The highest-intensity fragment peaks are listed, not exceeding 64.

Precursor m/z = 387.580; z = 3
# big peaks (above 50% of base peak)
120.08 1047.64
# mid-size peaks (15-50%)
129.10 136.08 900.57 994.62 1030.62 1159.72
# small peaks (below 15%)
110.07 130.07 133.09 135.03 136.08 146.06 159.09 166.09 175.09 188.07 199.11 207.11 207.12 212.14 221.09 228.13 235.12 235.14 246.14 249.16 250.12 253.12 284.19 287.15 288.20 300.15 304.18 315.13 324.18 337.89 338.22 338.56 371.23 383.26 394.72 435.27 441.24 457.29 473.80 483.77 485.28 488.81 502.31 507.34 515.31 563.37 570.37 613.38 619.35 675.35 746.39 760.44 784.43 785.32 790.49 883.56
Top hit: ITRNLKLRF, probability 0.99
Chemical formula: C53H93N17O12; Explained intensity: 46%; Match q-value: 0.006; Source protein: Interferon-induced protein 44-like (IFI44L, Q53G44); Location: 136-144; Species: Homo sapiens
What each peak is: 120.08 imm F, 166.09 y1, 304.18 y2-H2O, 435.27 y3, 457.29 a4, 473.80 y7++, 485.28 b4, 515.31 y8-H2O++, 563.37 y4, 790.49 y6, 1030.62 y8-NH3, 1047.64 y8

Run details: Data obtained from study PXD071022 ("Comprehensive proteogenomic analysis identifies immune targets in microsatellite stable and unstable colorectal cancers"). The sample analysed here came from Homo sapiens. Experimental condition: material: primary tumor tissue (colon); clinical group: colorectal adenocarcinoma; extract: HLA class I peptides (W6/32 immunoprecipitation). Protease digestion: not performed. These spectra were measured on Orbitrap Ascend.